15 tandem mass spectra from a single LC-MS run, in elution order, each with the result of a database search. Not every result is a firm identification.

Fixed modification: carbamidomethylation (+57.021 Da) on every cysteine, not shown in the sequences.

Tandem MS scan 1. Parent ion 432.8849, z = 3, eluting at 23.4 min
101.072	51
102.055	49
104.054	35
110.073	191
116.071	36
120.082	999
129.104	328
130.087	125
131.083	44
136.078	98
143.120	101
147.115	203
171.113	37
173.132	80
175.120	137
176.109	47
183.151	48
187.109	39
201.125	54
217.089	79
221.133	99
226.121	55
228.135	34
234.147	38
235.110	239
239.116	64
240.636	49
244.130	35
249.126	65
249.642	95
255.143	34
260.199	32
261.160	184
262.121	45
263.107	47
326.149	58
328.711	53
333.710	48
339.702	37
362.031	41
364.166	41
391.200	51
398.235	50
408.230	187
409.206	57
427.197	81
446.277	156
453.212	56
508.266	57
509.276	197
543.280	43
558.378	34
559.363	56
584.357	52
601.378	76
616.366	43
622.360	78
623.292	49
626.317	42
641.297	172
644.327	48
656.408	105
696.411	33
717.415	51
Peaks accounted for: {"120.082": "Imm-F", "129.104": "y1-18", "235.110": "int. DF-28", "147.115": "y1", "509.276": "y4", "110.073": "Imm-H", "408.230": "y3", "261.160": "y2", "641.297": "b6", "130.087": "y1-17", "221.133": "int. FT-28", "427.197": "b4", "173.132": "int. TV-28", "249.126": "int. FT", "239.116": "int. TH", "326.149": "b3", "453.212": "int. HTVD", "201.125": "int. TV", "391.200": "y3-17", "623.292": "b6-18", "263.107": "int. DF", "262.121": "int. FN", "131.083": "y2(2+)", "244.130": "y2-17", "255.143": "y4(2+)"}
Peptide: STHTVDFTFNK 99%
Calculated mass: 1295.6146 Da | Error: +14.1 ppm | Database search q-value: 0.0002

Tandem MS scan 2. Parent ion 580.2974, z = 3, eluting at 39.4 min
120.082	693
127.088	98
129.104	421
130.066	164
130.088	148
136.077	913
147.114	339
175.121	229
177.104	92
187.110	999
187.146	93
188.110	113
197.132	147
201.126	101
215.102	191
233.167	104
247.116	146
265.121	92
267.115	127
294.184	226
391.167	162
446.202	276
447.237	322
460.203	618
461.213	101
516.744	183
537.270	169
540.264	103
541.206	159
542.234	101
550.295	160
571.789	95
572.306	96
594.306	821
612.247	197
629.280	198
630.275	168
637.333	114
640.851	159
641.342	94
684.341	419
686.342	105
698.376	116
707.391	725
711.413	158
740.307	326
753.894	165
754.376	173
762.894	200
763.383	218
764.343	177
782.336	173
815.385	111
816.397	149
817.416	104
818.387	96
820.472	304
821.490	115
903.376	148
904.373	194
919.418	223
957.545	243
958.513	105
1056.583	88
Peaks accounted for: {"187.110": "a2", "594.306": "y5", "707.391": "y6", "120.082": "Imm-F", "460.203": "b8(2+)", "447.237": "y4", "820.472": "y7", "957.545": "y8", "175.121": "y1", "762.894": "y13(2+)", "215.102": "b2", "516.744": "b9(2+)", "754.376": "y13-17(2+)", "782.336": "b7", "753.894": "y13-18(2+)", "640.851": "y11(2+)", "698.376": "y12(2+)", "1056.583": "y9"}
Peptide: DVEDHSVHLLFSANR 99%
Calculated mass: 1737.8434 Da | Error: +15.5 ppm | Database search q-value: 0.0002

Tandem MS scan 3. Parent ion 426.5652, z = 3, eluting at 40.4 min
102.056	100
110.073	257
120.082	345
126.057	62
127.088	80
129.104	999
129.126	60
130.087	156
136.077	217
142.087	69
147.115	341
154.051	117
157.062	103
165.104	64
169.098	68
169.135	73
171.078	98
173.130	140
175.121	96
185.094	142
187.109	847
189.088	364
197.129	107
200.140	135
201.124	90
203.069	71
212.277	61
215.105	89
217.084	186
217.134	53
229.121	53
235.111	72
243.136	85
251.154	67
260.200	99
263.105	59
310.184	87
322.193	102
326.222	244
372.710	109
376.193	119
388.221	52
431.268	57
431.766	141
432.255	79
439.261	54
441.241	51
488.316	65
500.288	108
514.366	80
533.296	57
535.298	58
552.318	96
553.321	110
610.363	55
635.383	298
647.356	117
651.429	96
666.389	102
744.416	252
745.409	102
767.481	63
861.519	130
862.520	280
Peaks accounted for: {"120.082": "Imm-F", "110.073": "Imm-H", "744.416": "y6", "185.094": "a2", "647.356": "y5", "372.710": "y6(2+)", "500.288": "y4", "102.056": "Imm-E", "175.121": "y1", "533.296": "y9(2+)", "388.221": "y10(3+)", "441.241": "y7(2+)"}
Peptide: DPALHPFEVPR 85%; alternatively anything else 15%
Calculated mass: 1276.6564 Da | Error: +13.6 ppm | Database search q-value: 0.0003

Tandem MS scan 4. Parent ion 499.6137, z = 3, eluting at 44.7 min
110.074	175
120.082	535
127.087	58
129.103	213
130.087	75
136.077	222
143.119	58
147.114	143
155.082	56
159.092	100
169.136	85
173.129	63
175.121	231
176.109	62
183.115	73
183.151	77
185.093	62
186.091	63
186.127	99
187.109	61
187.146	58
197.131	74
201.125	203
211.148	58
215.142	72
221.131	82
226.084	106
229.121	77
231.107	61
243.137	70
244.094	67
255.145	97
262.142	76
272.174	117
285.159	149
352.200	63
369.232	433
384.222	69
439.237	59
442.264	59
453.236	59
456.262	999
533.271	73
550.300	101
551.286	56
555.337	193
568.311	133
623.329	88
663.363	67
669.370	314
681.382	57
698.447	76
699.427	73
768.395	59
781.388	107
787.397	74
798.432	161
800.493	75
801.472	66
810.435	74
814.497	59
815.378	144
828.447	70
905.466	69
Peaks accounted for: {"456.262": "y4", "369.232": "y3", "669.370": "y6", "175.121": "y1", "555.337": "y5", "798.432": "y7", "285.159": "b3", "568.311": "b6-18", "272.174": "y2", "781.388": "y7-17", "255.145": "y2-17", "810.435": "b8-18", "828.447": "b8", "384.222": "b4", "352.200": "y3-17", "186.091": "b2", "439.237": "y4-17", "681.382": "b7-18"}
Peptide: QGVVTTLENVSPPR 90%
Calculated mass: 1495.7995 Da | Error: +13.2 ppm | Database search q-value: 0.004

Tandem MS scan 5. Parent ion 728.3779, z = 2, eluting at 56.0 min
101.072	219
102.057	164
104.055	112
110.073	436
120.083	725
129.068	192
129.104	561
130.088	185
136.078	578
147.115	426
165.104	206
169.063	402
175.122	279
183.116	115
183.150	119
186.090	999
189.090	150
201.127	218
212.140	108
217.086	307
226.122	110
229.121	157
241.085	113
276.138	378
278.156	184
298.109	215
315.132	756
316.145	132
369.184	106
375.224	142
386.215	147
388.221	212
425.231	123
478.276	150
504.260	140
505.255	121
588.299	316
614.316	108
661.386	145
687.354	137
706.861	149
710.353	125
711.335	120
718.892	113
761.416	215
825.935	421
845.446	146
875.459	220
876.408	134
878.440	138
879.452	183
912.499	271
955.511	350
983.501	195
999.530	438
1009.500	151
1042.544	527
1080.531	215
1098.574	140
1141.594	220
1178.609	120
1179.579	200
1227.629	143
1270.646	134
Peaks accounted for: {"186.090": "b2", "315.132": "b3", "120.083": "Imm-F", "136.078": "Imm-Y", "129.104": "y1-18", "1042.544": "y8", "147.115": "y1", "169.063": "b2-17", "955.511": "y7", "1141.594": "y9", "101.072": "Imm-Q", "298.109": "b3-17", "130.088": "y1-17", "278.156": "y2", "102.057": "Imm-E", "687.354": "y5", "1270.646": "y10", "104.055": "Imm-M"}
Peptide: GQEVSPK[+43.0058]VYFMK 90%
Calculated mass: 1454.7228 Da | Error: +12.7 ppm | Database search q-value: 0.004

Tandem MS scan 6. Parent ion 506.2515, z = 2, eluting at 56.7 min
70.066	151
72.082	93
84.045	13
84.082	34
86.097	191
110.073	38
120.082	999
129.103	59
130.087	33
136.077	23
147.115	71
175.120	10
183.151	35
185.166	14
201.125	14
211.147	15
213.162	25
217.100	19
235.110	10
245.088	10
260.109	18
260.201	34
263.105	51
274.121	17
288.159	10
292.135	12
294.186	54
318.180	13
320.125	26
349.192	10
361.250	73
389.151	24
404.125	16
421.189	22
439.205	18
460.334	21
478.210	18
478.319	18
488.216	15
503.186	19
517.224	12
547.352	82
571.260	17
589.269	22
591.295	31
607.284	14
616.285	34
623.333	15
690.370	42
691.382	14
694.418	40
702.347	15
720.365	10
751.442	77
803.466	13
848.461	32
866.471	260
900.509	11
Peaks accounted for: none
Peptide: no peptide assigned

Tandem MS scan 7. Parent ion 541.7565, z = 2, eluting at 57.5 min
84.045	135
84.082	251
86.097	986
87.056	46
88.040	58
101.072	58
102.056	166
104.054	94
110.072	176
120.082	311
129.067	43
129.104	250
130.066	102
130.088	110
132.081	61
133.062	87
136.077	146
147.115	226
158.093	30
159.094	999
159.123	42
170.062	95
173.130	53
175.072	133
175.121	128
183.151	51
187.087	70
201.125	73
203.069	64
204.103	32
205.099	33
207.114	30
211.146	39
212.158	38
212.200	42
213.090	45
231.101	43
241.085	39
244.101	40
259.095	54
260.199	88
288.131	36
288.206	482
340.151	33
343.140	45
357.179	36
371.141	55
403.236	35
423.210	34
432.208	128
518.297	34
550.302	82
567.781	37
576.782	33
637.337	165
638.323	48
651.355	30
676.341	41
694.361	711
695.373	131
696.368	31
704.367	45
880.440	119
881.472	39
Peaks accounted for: {"159.094": "Imm-W", "86.097": "Imm-L/I", "694.361": "y6", "288.206": "y2", "120.082": "Imm-F", "637.337": "y5", "175.072": "a2", "175.121": "y1", "432.208": "y7-17(2+)", "880.440": "y7", "550.302": "y4", "203.069": "b2", "88.040": "a1", "371.141": "b3-18", "403.236": "y3", "158.093": "y1-17"}
Peptide: DSWGSFDLR 99%
Calculated mass: 1081.4829 Da | Error: +14.4 ppm | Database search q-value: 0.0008

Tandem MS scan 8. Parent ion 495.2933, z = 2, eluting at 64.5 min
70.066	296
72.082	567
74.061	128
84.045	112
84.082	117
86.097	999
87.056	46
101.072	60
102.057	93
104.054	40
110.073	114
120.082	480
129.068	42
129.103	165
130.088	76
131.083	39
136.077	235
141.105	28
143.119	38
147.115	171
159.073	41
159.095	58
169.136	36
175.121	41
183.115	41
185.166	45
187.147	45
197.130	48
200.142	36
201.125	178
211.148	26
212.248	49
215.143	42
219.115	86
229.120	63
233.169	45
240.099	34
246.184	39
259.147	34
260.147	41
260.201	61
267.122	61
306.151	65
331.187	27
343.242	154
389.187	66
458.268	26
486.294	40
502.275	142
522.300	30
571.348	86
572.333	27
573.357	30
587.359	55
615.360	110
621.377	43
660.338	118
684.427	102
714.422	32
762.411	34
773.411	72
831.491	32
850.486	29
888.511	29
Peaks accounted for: {"86.097": "Imm-L/I", "72.082": "Imm-V", "120.082": "Imm-F", "70.066": "Imm-P", "201.125": "int. LD-28", "147.115": "y1", "129.103": "y1-18", "343.242": "y3", "74.061": "a1", "84.082": "Imm-K-17", "684.427": "y6", "571.348": "y5", "130.088": "y1-17", "306.151": "b3", "229.120": "int. LD", "197.130": "int. PV", "159.073": "b2", "131.083": "a2", "246.184": "y2", "169.136": "int. PV-28", "831.491": "y7", "888.511": "y8", "458.268": "y4"}
Peptide: TGFLLDPVK 90%
Calculated mass: 988.5593 Da | Error: +12.8 ppm | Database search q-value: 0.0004

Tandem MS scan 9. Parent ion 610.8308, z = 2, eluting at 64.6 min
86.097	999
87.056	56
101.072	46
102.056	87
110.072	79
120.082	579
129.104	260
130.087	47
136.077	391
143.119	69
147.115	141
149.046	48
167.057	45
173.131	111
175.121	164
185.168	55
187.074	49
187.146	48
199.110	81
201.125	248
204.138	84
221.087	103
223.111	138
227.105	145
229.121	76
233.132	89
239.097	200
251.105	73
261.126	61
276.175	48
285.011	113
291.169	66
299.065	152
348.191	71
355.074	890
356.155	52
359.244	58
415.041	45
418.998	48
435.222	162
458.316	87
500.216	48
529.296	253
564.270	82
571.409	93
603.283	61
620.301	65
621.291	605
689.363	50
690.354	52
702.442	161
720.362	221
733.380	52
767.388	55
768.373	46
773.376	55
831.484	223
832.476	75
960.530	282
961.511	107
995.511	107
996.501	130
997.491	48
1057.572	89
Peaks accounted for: {"86.097": "Imm-L/I", "136.077": "Imm-Y", "960.530": "y8", "529.296": "y9(2+)", "831.484": "y7", "175.121": "y1", "702.442": "y6", "233.132": "a2", "458.316": "y4", "102.056": "Imm-E", "261.126": "b2", "359.244": "y3"}
Peptide: YPEEMIVALR 99%
Calculated mass: 1219.6271 Da | Error: +16.3 ppm | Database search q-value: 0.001

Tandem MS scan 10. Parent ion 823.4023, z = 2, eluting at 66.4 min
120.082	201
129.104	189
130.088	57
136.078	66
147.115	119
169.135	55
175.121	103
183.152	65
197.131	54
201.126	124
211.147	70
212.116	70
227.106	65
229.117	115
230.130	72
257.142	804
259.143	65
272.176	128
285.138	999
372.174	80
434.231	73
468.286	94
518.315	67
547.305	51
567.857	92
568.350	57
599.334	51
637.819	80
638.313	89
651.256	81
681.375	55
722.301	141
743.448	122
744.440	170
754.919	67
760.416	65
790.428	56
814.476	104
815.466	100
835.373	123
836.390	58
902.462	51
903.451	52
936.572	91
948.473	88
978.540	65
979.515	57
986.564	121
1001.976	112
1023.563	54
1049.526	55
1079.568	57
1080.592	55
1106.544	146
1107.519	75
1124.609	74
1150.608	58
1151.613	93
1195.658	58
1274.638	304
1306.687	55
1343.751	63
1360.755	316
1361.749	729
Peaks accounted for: {"1274.638": "y13", "1106.544": "y11", "722.301": "y7", "835.373": "y8", "175.121": "y1", "948.473": "y9", "651.256": "y6", "637.819": "y13(2+)", "372.174": "b3", "230.130": "a2", "1049.526": "y10"}
Peptide: AWNPAGTLLASCGGDR 90%
Calculated mass: 1644.7678 Da | Error: +13.5 ppm | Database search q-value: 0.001

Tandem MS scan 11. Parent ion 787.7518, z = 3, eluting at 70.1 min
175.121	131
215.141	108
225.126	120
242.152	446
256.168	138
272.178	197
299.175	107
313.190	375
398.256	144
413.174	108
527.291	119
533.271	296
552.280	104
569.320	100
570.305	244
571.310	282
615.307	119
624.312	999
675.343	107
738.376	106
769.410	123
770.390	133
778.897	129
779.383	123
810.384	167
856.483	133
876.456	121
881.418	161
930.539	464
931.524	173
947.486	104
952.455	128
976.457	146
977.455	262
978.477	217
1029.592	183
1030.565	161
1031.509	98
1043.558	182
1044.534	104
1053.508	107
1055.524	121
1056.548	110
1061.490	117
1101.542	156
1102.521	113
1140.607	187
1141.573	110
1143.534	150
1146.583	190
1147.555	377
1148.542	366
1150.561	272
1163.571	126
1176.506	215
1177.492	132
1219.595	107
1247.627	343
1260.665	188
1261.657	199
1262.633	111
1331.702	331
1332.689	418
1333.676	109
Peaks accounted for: {"624.312": "y12(2+)", "1247.627": "y12", "533.271": "y5", "1150.561": "y11", "810.384": "y7", "881.418": "y8", "256.168": "b3", "175.121": "y1", "952.455": "y9", "615.307": "y12-18(2+)", "1053.508": "y10", "1044.534": "y22-18(2+)", "552.280": "int. PPTAAN"}
Peptide: AALAALSLTGSGTPPTAANYPSSSR 90%
Calculated mass: 2360.1972 Da | Error: +15.4 ppm | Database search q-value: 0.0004

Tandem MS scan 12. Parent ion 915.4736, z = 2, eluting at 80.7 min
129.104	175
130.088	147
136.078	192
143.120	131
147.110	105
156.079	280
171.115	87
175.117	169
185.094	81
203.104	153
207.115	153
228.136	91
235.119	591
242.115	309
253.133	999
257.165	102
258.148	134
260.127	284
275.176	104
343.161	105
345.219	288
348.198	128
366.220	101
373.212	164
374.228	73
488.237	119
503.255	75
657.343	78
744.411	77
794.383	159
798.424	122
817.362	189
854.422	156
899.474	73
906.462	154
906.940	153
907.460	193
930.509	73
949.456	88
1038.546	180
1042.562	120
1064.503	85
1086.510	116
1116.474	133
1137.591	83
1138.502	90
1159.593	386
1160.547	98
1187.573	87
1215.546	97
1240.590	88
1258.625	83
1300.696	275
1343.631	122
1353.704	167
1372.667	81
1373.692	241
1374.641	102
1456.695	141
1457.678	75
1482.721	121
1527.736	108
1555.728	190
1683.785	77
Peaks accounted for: {"136.078": "Imm-Y", "1555.728": "b14", "1038.546": "y9", "129.104": "y1-18", "1353.704": "y12", "854.422": "y7", "906.462": "parent-18(2+)", "207.115": "a2", "906.940": "parent-17(2+)", "130.088": "y1-17", "1456.695": "b13", "258.148": "y2-17", "348.198": "b3", "798.424": "y14(2+)", "1482.721": "y13", "147.110": "y1", "275.176": "y2", "1137.591": "y10", "1683.785": "b15"}
Peptide: AYLESEVAISEELVQK with a sodium ion in place of a proton (+21.982 Da); the site is not settled 90%

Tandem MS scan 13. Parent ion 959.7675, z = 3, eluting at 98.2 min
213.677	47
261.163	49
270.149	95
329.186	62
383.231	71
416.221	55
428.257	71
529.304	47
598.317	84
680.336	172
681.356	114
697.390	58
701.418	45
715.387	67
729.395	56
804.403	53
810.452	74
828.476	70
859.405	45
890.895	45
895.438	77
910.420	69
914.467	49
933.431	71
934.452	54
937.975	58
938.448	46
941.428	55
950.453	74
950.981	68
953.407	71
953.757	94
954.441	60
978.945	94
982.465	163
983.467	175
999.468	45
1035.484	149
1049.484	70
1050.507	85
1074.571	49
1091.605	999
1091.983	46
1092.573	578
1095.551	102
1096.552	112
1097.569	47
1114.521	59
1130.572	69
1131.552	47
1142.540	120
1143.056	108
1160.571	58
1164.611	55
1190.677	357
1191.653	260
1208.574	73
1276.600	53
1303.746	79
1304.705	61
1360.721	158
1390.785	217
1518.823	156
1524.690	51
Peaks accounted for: {"1035.484": "y15(2+)", "1142.540": "y17(2+)", "953.757": "parent-17(3+)", "978.945": "y14(2+)", "953.407": "parent-18(3+)", "933.431": "y6", "910.420": "y13(2+)", "804.403": "y5"}
Peptide: EGDCMTIIHREDEDEIEWWWAR picked at isotope +1 90%
Calculated mass: 2875.2330 Da | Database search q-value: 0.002

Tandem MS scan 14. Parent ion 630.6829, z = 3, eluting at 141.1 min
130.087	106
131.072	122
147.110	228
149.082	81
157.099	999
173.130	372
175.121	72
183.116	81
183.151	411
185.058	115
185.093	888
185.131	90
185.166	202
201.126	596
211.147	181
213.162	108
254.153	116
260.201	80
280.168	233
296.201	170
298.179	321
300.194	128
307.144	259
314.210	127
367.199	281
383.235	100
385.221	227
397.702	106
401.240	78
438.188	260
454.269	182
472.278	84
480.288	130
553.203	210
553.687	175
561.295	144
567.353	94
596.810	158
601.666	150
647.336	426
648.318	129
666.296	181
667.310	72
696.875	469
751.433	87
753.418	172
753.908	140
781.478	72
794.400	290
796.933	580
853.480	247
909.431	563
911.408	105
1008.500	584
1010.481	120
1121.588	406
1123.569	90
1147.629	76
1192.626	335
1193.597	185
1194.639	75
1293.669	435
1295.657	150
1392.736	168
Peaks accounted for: {"157.099": "a2", "185.093": "b2", "201.126": "int. LS", "1008.500": "y8", "796.933": "y14(2+)", "909.431": "y7", "696.875": "y12(2+)", "1293.669": "y11", "647.336": "y11(2+)", "183.151": "int. PL-28", "1121.588": "y9", "173.130": "int. LS-28", "1192.626": "y10", "298.179": "b3", "794.400": "y6", "367.199": "b4-18", "438.188": "y3", "307.144": "y2", "853.480": "y15(2+)", "280.168": "b3-18", "147.110": "y1", "553.203": "y4", "185.166": "int. IV-28", "211.147": "int. PL", "666.296": "y5", "753.418": "y13(2+)", "296.201": "int. LSI-18", "1392.736": "y12", "596.810": "y10(2+)", "601.666": "y16(3+)", "561.295": "y9(2+)", "480.288": "b5-18", "300.194": "int. SIV", "314.210": "int. LSI", "213.162": "int. IV", "130.087": "y1-17", "397.702": "y6(2+)", "185.131": "int. AL", "751.433": "b8-18", "183.116": "int. LS-18"}
Peptide: SPLSIVTALVDKIDMCK 99%
Calculated mass: 1889.0002 Da | Error: +14.1 ppm | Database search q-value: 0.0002

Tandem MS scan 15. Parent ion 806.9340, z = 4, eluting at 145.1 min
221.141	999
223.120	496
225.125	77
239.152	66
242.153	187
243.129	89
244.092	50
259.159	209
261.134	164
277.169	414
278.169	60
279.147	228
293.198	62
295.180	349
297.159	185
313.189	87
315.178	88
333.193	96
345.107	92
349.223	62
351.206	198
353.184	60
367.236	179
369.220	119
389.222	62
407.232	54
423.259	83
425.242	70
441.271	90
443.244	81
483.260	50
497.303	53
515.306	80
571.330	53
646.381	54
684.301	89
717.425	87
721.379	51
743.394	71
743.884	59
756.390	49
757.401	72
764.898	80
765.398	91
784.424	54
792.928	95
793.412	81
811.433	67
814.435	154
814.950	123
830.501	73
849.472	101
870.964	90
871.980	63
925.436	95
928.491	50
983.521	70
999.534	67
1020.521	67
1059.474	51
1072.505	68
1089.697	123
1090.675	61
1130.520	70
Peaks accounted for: {"242.153": "b2", "814.435": "y14(2+)", "925.436": "b9", "765.398": "y13(2+)+i", "870.964": "y15(2+)", "764.898": "y13(2+)", "225.125": "b2-17", "983.521": "y8", "1072.505": "b10", "721.379": "y12(2+)", "483.260": "b5", "756.390": "y13-17(2+)"}
Peptide: IQPGSQQADFLDALIVSMDVIQHETIGK[+43.0058]K 30%; alternatively IQPGSQQADFLDALIVSMDVIQHETIGKK[+43.0058] 5%; alternatively anything else 65%

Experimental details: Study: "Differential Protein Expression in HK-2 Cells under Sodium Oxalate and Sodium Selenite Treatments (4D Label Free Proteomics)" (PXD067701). Sample from Homo sapiens. Proteins were subjected to digestion with trypsin. Note that the data were acquired on Q Exactive with HCD fragmentation.